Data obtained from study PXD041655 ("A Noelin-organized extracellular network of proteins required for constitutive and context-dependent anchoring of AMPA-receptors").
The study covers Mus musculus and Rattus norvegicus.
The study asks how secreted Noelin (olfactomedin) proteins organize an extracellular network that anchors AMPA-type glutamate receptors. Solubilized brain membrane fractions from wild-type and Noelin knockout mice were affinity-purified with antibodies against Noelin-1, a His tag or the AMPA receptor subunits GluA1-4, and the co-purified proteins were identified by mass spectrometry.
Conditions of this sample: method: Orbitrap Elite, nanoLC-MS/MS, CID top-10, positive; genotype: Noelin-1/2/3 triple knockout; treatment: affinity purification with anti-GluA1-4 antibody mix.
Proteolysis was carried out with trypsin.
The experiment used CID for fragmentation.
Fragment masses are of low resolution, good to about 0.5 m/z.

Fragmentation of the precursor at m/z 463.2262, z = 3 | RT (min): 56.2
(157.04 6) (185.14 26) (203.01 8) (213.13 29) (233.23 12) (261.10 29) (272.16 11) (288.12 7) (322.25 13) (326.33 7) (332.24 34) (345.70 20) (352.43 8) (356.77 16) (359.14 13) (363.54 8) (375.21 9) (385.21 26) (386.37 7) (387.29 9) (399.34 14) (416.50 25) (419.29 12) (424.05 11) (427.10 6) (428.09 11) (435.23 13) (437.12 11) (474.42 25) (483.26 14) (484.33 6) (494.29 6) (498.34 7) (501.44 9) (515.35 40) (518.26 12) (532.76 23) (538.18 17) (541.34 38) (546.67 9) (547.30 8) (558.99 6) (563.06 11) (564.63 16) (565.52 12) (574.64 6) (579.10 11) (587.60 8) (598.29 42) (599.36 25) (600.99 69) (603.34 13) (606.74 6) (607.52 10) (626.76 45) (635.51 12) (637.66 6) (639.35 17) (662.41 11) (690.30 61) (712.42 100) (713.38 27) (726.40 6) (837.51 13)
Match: VGMVQFSTSEFR, 0.99
PTMs: none; Monoisotopic mass: 1386.6602 Da; Share of listed intensity explained: 18%; Cleavages seen: 7 of 11; Observed mass: 1386.657 Da
Peak identities: [(288.12, "b3"), (322.25, "y2"), (375.21, "b7^2+"), (387.29, "b4"), (437.12, "y7^2+"), (498.34, "b5-NH3"), (501.44, "y8^2+"), (515.35, "b5"), (538.18, "y4"), (598.29, "b11-H2O^2+"), (607.52, "b11^2+ or y10-H2O^2+"), (639.35, "y5"), (662.41, "b6"), (726.40, "y6")]